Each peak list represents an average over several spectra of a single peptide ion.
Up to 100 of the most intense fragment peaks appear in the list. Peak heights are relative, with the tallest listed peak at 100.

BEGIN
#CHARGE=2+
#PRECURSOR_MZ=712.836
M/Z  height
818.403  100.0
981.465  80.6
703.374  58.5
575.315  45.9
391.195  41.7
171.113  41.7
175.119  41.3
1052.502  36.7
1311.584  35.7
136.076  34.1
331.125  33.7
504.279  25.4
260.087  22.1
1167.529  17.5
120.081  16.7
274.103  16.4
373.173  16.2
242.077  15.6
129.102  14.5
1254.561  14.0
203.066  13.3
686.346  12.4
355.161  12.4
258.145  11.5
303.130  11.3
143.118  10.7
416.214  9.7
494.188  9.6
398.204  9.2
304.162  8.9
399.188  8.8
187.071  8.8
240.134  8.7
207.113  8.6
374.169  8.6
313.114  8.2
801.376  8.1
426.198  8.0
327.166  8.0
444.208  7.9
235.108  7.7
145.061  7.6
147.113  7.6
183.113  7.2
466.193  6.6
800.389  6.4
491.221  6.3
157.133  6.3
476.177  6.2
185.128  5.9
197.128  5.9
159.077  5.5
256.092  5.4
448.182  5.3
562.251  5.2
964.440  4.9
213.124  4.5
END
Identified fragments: 175.119 y1 +R, 304.162 y2 +E, 391.195 y3 +S, 504.279 y4 +L, 575.315 y5 +A, 703.374 y6 +Q, 818.403 y7 +N[+0.9840], 981.465 y8 +Y, 1052.502 y9 +A, 1167.529 y10 +D, 1254.561 y11 +S, 1311.584 y12 +G, 171.113 b2 +IG, 258.145 b3 +S, 373.173 b4 +D, 444.208 b5 +A, 374.169 y3-NH3, 686.346 y6-NH3, 800.389 y7-H2O, 801.376 y7-NH3, 964.440 y8-NH3, 240.134 b3-H2O, 355.161 b4-H2O, 426.198 b5-H2O, 143.118 a2, 416.214 a5, 145.061 internal GS, 157.133 internal AL-CO, 159.077 internal DA-CO, 185.128 internal AL, 187.071 internal DA, 203.066 internal SD, 207.113 internal AY-CO, 235.108 internal AY, 242.077 internal GSD-H2O, 256.092 internal SDA-H2O, 260.087 internal GSD, 274.103 internal SDA, 331.125 internal GSDA, 136.076 immonium Y
Peptide call: IGSDAYN[+0.9840]QALSER [high, 99%]
Formula: C59H93N17O24; Calculated monoisotopic mass: 1423.6579 Da; Intensity explained: 86%; Residues the ladder does not order: none

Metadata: Organism: Escherichia coli. For these spectra the fragmentation method was HCD.